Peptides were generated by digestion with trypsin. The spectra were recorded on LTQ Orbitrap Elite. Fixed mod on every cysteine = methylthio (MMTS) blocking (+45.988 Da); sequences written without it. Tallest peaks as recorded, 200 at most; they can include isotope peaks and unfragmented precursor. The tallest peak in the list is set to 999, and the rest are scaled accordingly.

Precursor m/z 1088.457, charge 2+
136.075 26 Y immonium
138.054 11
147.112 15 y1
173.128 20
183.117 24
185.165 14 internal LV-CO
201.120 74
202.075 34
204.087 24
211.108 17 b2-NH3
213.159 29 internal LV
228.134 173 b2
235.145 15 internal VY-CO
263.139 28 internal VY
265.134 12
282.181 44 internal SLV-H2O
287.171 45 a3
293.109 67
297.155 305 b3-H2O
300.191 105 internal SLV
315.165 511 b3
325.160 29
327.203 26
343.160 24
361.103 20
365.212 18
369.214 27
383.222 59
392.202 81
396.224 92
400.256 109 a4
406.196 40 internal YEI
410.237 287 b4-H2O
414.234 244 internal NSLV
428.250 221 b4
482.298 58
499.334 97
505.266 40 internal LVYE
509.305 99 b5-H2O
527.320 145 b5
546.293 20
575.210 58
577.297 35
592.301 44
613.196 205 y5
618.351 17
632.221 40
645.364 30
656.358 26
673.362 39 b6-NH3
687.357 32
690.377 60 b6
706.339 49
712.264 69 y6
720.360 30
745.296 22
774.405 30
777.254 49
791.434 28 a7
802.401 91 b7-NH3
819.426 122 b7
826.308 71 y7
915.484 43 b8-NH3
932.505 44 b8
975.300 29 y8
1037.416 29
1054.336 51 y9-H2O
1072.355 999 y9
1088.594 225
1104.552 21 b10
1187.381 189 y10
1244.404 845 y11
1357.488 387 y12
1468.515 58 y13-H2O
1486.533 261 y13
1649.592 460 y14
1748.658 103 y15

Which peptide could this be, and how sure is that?
1) LNSLVYEIGDPCNVDSDCK (almost certain, 99%)